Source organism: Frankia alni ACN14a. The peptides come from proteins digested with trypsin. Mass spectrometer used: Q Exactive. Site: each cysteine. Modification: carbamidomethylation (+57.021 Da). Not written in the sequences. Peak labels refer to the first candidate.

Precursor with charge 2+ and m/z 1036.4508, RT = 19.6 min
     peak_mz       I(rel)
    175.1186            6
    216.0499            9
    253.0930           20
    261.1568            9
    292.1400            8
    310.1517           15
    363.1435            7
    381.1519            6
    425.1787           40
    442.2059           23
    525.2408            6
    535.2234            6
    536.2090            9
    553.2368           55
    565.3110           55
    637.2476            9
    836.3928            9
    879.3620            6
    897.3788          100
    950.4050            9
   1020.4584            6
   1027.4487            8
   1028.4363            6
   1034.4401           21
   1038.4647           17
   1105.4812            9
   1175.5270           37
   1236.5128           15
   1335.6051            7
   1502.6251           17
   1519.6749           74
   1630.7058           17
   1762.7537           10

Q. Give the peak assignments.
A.
HD internal	253.0930
y2	261.1568
b3-18	292.1400
b3	310.1517
HDQ internal	381.1519
b4	425.1787
a5	525.2408
b5-18	535.2234
y4	536.2090
b5	553.2368
b8	836.3928
y7-18	879.3620
y7	897.3788
y16^2	950.4050
b10-18	1020.4584
precursor-18^2	1027.4487
y8	1034.4401
b10	1038.4647
y9	1105.4812
b11	1175.5270
y10	1236.5128
y13-17	1502.6251
y13	1519.6749
y14-17	1630.7058
y15	1762.7537

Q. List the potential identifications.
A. ATHDQPSVMAHPYTCDNK, high

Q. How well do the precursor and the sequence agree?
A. m/z (calc) = 1036.4517; error = -0.8 ppm.